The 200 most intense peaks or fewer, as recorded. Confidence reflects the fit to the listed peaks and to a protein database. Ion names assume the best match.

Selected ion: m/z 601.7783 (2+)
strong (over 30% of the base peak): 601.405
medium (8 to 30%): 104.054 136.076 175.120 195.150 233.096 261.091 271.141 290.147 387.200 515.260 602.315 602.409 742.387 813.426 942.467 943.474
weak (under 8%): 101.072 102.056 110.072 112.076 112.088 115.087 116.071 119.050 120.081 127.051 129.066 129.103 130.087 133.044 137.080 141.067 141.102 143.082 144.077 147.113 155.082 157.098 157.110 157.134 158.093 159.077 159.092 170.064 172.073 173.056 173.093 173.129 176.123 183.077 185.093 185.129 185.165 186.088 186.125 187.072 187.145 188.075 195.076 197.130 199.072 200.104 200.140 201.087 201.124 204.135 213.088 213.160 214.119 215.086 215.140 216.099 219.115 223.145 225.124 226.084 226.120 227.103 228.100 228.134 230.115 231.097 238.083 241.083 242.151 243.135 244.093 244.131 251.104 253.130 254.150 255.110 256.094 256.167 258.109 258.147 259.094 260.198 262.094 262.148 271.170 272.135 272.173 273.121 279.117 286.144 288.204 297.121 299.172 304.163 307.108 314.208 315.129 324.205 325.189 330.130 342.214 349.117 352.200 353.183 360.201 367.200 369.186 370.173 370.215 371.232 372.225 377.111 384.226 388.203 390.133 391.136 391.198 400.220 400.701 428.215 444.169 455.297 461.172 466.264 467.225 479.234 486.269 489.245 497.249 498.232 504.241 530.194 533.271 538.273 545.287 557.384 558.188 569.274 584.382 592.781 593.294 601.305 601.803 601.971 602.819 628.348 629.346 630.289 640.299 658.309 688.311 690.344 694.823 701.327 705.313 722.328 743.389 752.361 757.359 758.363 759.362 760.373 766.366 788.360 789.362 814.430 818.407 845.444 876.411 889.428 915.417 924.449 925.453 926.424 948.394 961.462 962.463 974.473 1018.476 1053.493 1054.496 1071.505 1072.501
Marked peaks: y1 +R = 175.120, y2 +N(+0.98) = 290.147, y3 +P = 387.200, y4 +Q = 515.260, y5 +I = 628.348, y6 +N = 742.387, y7 +A = 813.426, y8 +E = 942.467, y9 +E = 1071.505, b2 +ME = 261.091, b3 +E = 390.133, b4 +A = 461.172, y1-H2O = 157.110, y1-NH3 = 158.093, y2-H2O = 272.135, y2-NH3 = 273.121, y3-NH3 = 370.173, y4-H2O = 497.249, y4-NH3 = 498.232, y8-H2O = 924.449, y9-H2O = 1053.493, b5-NH3 = 558.188, a2 = 233.096, internal-EA-CO = 173.093, internal-EA-H2O = 183.077, internal-PN(+0.98)-CO = 185.093, internal-AN = 186.088, internal-NI-CO = 200.140, internal-EA = 201.087, internal-PN(+0.98) = 213.088, internal-QP = 226.120, internal-NI = 228.134, internal-EE-CO = 231.097, internal-EE-H2O = 241.083, internal-IQ = 242.151, internal-EE = 259.094, internal-EAN-H2O = 297.121, internal-ANI = 299.172, internal-EAN = 315.129, internal-EEA = 330.130, internal-EANI = 428.215, imm. Q = 101.072, imm. E = 102.056, imm. M = 104.054, imm. R-NH3 = 112.088, y1 M+1 = 176.123, b2 M+1 = 262.094, y3 M+1 = 388.203, b3 M+1 = 391.136, y5 M+1 = 629.346, y6 M+1 = 743.389, y7 M+1 = 814.430, y8-H2O M+1 = 925.453, y8 M+1 = 943.474, y9-H2O M+1 = 1054.496, y9 M+1 = 1072.501
Assignment: MEEANIQPN(+0.98)R, very high, 99%
Cleavages seen: 9 of 9
Protein's organism: Homo sapiens
Order taken from the database: none

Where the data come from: The sample was taken from Homo sapiens. Conditions of this sample: material: colorectal tissue, microdissected cells (FFPE); clinical group: cancer. Proteolytic enzyme: trypsin. Fragmentation | HCD.